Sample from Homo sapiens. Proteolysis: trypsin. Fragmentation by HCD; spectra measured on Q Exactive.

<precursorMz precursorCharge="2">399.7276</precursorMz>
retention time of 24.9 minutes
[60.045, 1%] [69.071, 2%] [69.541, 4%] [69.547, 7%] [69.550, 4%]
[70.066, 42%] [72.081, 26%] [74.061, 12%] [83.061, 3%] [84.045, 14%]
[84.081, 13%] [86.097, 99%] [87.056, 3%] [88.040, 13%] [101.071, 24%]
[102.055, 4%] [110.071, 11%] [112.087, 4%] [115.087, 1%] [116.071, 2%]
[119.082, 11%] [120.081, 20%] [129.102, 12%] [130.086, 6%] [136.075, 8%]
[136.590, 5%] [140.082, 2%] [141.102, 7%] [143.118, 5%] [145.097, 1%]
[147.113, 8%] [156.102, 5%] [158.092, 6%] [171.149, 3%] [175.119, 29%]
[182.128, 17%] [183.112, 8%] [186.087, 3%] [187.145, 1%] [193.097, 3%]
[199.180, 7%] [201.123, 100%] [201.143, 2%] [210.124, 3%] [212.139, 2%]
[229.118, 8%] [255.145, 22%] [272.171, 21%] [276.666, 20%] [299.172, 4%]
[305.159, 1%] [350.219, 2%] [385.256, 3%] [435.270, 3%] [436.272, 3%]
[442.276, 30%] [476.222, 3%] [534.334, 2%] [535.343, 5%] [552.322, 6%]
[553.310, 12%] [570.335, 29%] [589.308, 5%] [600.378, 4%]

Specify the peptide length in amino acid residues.
Residues: 7.

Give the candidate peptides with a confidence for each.
1. DIQGLPR [0.98]

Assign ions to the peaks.
a(2) 201.123, imm. L/I 86.097, imm. P 70.066, y(4) 442.276, y(1) 175.119, y(5) 570.335, imm. Q 101.071, y(2)-17 255.145, y(2) 272.171, imm. Q-17 84.045, a(1) 88.040, y(5)-17 553.310, b(2) 229.118, y(1)-17 158.092, imm. R-17 112.087, internal IQG 299.172, internal QG 186.087, y(3) 385.256

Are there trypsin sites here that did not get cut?
Missed sites: 0.